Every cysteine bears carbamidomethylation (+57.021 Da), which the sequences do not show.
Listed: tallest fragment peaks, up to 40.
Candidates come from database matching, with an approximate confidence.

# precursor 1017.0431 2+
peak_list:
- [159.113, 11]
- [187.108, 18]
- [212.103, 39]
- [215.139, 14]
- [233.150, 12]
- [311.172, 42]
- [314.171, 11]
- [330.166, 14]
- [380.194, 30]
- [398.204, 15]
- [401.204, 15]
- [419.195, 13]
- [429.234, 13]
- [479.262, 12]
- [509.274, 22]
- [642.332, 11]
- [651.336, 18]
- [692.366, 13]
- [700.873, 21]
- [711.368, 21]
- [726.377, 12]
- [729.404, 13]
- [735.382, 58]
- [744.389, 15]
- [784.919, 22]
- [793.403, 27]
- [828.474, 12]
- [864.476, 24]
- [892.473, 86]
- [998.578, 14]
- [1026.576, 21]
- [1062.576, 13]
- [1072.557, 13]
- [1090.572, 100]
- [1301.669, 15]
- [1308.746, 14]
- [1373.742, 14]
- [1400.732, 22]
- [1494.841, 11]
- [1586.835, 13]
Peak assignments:
| m/z | ion |
|---|---|
| 159.11 | internal VS-CO |
| 187.11 | internal VS |
| 212.10 | internal PN |
| 215.14 | b2 |
| 233.15 | y2 |
| 311.17 | internal PNV |
| 314.17 | internal VVD |
| 330.17 | y3-H2O |
| 398.20 | internal PNVS |
| 401.20 | internal SVVD |
| 419.20 | b4 |
| 429.23 | y4-H2O |
| 509.27 | internal PTPNV |
| 642.33 | b12-H2O++ |
| 651.34 | b12++ |
| 700.87 | b13++ |
| 729.40 | b7-CH4SO |
| 735.38 | b14-H2O++ |
| 744.39 | b14++ |
| 784.92 | b15-H2O++ |
| 793.40 | b7 |
| 828.47 | b8-CH4SO |
| 864.48 | a8 |
| 892.47 | b8 |
| 1026.58 | b10-CH4SO |
| 1062.58 | a10 |
| 1072.56 | b10-H2O |
| 1090.57 | b10 |
| 1301.67 | b12 |
| 1400.73 | b13 |
| 1586.84 | b15 |
Putative peptide: LTGM[+15.9949]AFRVPTPNVSVVDLT
Confidence: 99%
Other possibilities: none
Calculated mass: 2032.0663 Da
Precursor mass error: +2.6 ppm
Matched intensity: 84%
Backbone bonds with an ion: 10 of 18
Neutral mass: 2032.072 Da
Order taken from the database: L1-T2, G3-M4, A5-R7, P9-T10, P11-N12, V16-D17, L18-T19

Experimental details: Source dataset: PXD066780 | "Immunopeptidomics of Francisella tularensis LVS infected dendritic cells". The spectra come from peptides that were not subjected to protease digestion. What were the spectra measured on? Q Exactive.